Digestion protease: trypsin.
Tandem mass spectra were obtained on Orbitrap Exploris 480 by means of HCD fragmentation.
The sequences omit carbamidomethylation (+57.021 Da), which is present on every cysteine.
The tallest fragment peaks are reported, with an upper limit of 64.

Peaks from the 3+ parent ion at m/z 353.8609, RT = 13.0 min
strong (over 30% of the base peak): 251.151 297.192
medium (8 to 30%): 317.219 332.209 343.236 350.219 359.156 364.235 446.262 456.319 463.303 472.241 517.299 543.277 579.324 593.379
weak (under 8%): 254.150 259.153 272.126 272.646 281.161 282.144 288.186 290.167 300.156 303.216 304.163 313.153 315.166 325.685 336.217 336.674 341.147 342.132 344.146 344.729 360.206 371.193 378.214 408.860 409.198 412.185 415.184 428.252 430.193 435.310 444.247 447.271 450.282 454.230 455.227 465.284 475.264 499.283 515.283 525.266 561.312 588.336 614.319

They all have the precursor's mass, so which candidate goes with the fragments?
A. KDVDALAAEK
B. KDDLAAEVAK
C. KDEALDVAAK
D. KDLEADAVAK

Answer: B
The counts of b and y ions that match are 0 for A, 9 for B, 0 for C and 1 for D.

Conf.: 99%
Fragment assignments:
259.153,y5(2+)
272.126,internal AAE
300.156,internal DLA
317.219,y3
341.147,b3-H2O
342.132,b3-NH3
344.146,internal DDL
359.156,b3
371.193,internal DLAA
415.184,internal DDLA
428.252,y4-H2O
444.247,a4
446.262,y4
454.230,b4-H2O
472.241,b4
499.283,y5-H2O
515.283,a5
517.299,y5
525.266,b5-H2O
543.277,b5
588.336,y6
614.319,b6